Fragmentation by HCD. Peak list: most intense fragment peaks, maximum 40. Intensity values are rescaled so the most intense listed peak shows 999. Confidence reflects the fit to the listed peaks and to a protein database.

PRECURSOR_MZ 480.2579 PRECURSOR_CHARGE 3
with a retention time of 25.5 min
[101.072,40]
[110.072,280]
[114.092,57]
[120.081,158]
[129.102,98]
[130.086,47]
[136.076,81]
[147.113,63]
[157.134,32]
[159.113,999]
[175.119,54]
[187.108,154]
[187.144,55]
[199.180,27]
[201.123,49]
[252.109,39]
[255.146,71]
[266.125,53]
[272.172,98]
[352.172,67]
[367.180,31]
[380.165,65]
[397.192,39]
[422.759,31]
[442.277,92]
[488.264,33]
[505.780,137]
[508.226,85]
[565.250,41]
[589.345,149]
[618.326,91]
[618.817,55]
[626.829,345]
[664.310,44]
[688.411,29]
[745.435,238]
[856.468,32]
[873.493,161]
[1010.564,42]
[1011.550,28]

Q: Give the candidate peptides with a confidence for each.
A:
1) SVGGQHQGVFGLPR (confidence 99%)

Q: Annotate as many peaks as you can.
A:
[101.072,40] imm Q
[110.072,280] imm H
[114.092,57] unassigned
[120.081,158] imm F
[129.102,98] unassigned
[130.086,47] unassigned
[136.076,81] unassigned
[147.113,63] unassigned
[157.134,32] unassigned
[159.113,999] a2
[175.119,54] y1
[187.108,154] b2
[187.144,55] unassigned
[199.180,27] unassigned
[201.123,49] unassigned
[252.109,39] unassigned
[255.146,71] y2-17
[266.125,53] int. QH
[272.172,98] y2
[352.172,67] unassigned
[367.180,31] unassigned
[380.165,65] int. GGQH
[397.192,39] unassigned
[422.759,31] unassigned
[442.277,92] y4
[488.264,33] unassigned
[505.780,137] y9(2+)
[508.226,85] unassigned
[565.250,41] unassigned
[589.345,149] y5
[618.326,91] unassigned
[618.817,55] unassigned
[626.829,345] y12(2+)
[664.310,44] unassigned
[688.411,29] y6
[745.435,238] y7
[856.468,32] y8-17
[873.493,161] y8
[1010.564,42] unassigned
[1011.550,28] unassigned

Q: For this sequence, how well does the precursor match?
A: Using the theoretical m/z of 480.2565, one obtains an error of +2.9 ppm.

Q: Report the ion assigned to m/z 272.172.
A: Peak at m/z 272.172, assigned y2: the last 2 residues (PR), charge 1+.